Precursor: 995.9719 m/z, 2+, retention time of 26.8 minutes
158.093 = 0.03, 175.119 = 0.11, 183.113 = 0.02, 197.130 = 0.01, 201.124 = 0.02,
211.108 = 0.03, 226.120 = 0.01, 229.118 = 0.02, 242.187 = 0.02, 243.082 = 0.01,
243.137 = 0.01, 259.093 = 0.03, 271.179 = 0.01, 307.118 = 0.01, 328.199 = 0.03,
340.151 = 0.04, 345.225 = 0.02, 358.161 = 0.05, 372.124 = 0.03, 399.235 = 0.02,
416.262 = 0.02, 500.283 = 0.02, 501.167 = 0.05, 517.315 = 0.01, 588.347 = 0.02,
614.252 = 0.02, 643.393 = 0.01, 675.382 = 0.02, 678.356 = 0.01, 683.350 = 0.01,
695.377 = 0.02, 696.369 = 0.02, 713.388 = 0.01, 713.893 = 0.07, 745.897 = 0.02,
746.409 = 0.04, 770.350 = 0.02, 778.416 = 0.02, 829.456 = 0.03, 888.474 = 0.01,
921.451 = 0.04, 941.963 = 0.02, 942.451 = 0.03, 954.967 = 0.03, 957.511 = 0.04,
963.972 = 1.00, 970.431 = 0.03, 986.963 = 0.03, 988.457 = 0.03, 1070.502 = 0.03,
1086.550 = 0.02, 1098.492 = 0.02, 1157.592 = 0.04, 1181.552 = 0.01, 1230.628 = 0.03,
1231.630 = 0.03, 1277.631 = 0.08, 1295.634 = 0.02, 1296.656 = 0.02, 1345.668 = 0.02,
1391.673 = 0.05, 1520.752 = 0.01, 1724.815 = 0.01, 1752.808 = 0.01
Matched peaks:
| m/z | ion |
|---|---|
| 175.12 | y1 +R |
| 345.23 | y3 +GL |
| 416.26 | y4 +A |
| 517.32 | y5 +T |
| 588.35 | y6 +A |
| 675.38 | y7 +S |
| 746.41 | y8 +A |
| 745.90 | y14^2 |
| 243.08 | b2 +[Gln->pyro-Glu]-QM |
| 372.12 | b3 +E |
| 501.17 | b4 +E |
| 614.25 | b5 +I |
| 770.35 | b6 +R |
| 970.43 | b8 +AE |
| 1098.49 | b9 +Q |
| 158.09 | y1-NH3 |
| 271.18 | y2-NH3 |
| 328.20 | y3-NH3 |
| 399.24 | y4-NH3 |
| 500.28 | y5-NH3 |
| 829.46 | y9-CH4SO |
| 957.51 | y10-CH4SO |
| 1086.55 | y11-CH4SO |
| 1157.59 | y12-CH4SO |
| 713.89 | y14-CH4SO^2 |
| 1070.50 | a9 |
| 963.97 | precursor-CH4SO^2 |
| 986.96 | precursor-H2O^2 |
Suggested sequence: [Gln->pyro-Glu]-QMEEIRAEQM[Oxidation]ASATAGLR
Posterior probability: 99%
Precursor error: +2.2 ppm
Explained intensity: 68%
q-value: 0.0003
Protein match: Peptidoglycan-associated protein (pal, A0A0K2GHI3)
Location: 121-138
Apparently also in the isolation window: EVELKNPYENMGAQLVR/2 at m/z 995.51, with b2 229.12, b3 358.16, y6 643.39, b6 713.39, y8 888.47, y11 1277.63, y12 1391.67

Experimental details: Origin (species): Nitrospira moscoviensis. Sample details: strain: M-1; genome: NZ_CP011801.1; material: cells; medium: NOB mineral salts medium with nitrite; setting: membrane bioreactor, steady state; extract: membrane protein fraction (DDM solubilised). Enzyme used for proteolysis: trypsin. Acquired on Q Exactive.